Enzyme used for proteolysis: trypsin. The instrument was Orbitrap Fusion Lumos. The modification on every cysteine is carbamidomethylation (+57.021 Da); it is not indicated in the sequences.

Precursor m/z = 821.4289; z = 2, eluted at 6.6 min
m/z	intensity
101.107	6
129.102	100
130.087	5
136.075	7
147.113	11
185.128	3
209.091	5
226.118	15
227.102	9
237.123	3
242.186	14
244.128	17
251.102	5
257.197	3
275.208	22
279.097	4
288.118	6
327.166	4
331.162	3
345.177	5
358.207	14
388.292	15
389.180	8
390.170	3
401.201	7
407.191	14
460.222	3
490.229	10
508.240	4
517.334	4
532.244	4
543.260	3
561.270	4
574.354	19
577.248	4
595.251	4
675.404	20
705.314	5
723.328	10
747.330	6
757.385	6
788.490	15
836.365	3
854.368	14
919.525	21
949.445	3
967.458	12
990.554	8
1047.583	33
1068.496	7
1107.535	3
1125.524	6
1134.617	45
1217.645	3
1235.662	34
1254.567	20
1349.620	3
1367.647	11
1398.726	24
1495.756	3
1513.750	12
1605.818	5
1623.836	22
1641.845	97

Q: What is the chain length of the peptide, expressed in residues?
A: 15 amino acid residues.

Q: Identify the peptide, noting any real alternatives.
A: KDYTSGAMLTGELKK
Match probability: 99%

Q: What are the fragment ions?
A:
ion	m/z
a1	101.107
y1-H2O	129.102
y1-NH3	130.087
Y immonium	136.075
y1	147.113
b2-H2O	226.118
b2-NH3	227.102
internal LK	242.186
b2	244.128
internal DY-CO	251.102
y2-H2O	257.197
y2	275.208
internal DY	279.097
internal TGE	288.118
y3	388.292
b3-H2O	389.180
internal LTGE	401.201
b3	407.191
b4-H2O	490.229
b4	508.240
y4	517.334
y5	574.354
y6	675.404
b7-H2O	705.314
b7	723.328
y14²⁺	757.385
y7	788.490
b8-H2O	836.365
b8	854.368
y8	919.525
b9-H2O	949.445
b9	967.458
y9	990.554
y10	1047.583
b10	1068.496
b11	1125.524
y11	1134.617
y12-H2O	1217.645
y12	1235.662
b12	1254.567
b13	1367.647
y13	1398.726
b14	1495.756
y14	1513.750
precursor	1641.845